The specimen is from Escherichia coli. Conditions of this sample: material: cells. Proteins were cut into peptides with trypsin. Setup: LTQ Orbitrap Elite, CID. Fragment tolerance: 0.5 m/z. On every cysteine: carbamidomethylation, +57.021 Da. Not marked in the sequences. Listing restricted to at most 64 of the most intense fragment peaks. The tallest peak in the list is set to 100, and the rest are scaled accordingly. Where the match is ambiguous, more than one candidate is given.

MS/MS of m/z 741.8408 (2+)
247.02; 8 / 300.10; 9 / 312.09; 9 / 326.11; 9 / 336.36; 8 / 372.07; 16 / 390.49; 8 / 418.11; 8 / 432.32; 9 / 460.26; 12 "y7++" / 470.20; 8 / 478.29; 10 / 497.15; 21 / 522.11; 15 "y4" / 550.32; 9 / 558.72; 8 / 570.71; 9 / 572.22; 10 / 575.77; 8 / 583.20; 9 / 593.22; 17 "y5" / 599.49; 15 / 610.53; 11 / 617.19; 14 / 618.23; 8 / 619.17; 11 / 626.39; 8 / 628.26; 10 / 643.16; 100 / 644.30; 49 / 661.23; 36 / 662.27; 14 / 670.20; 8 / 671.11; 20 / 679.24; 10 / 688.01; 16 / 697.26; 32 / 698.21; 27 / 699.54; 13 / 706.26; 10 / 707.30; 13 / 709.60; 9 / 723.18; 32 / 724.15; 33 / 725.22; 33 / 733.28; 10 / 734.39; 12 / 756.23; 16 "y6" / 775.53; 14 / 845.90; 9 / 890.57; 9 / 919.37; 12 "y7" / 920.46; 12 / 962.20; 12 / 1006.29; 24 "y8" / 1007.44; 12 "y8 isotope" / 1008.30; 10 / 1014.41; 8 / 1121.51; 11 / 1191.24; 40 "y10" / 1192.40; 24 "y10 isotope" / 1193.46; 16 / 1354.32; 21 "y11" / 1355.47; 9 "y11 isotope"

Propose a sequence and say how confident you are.
KYGQSYYACSQK
Confidence in the match: almost certain